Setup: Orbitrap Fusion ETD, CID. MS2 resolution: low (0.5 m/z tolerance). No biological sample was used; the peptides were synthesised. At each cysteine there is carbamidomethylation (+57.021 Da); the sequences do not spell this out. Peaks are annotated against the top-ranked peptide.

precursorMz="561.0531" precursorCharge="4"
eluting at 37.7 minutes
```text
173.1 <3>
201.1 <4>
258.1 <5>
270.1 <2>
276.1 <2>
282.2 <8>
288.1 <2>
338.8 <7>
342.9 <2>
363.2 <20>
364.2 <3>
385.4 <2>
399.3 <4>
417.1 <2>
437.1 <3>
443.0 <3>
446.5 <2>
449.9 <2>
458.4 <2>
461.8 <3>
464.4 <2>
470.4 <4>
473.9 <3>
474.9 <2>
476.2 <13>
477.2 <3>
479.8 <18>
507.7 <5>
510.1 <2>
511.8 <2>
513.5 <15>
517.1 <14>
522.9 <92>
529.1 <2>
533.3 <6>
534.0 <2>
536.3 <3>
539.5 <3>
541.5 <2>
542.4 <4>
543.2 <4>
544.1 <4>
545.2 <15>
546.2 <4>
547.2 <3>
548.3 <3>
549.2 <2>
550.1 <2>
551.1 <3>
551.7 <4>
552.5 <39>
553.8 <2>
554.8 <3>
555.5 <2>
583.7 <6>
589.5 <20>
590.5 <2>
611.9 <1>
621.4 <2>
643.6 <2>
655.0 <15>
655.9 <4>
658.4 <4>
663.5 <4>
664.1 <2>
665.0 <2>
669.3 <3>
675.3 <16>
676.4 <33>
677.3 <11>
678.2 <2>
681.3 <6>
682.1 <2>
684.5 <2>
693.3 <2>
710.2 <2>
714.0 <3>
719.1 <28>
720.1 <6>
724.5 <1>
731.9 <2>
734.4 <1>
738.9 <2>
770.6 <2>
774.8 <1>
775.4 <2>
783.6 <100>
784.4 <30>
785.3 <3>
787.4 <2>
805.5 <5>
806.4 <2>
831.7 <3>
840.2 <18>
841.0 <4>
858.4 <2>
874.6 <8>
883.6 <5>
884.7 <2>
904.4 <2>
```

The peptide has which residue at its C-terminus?
Lysine [K].

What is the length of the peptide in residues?
19 residues.

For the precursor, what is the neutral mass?
First m/z − 1.00728, then × 4: 2240.183 Da.

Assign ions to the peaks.
276.1 y2
363.2 y3
476.2 y4
676.4 y6
805.5 y7
201.1 b2
655.0 b11^2
719.1 b12^2
479.8 b12^3
783.6 b13^2
522.9 b13^3
840.2 b14^2
589.5 b15^3
258.1 y2-18
545.2 y5-18
658.4 y6-18
787.4 y7-18
675.3 y17-18^3 or y17-17^3
364.2 y3 13C
477.2 y4 13C
546.2 y5-18 13C
677.3 y6 13C
806.4 y7 13C

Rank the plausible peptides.
AELNKQIVHFQQELSLSEK [99%]

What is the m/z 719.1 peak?
Assignment for m/z 719.1: b12^2, i.e. the first 12 residues (AELNKQIVHFQQ), charge 2+.

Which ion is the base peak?
The peak at m/z 783.6 belongs to b13^2, i.e. the first 13 residues (AELNKQIVHFQQE), charge 2+.